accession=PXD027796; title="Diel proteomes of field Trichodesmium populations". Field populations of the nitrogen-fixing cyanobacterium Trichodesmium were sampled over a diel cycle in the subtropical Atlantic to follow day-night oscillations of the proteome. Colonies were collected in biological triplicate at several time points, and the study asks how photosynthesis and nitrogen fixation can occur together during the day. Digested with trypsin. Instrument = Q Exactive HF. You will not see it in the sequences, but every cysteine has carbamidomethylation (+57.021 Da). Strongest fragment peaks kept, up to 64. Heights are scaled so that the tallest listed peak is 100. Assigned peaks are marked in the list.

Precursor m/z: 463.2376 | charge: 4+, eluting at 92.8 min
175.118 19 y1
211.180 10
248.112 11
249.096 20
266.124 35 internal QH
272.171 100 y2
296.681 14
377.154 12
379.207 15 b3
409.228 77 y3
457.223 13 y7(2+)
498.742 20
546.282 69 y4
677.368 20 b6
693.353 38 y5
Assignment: LQHQLGLM[+15.9949]GYFHHPR
Certainty: 99%
Intensity explained: 82%
Bond coverage: 8 of 14
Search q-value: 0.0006
Order not shown by the fragments: L1-H3, Q4-G6, L7-M8, G9-Y10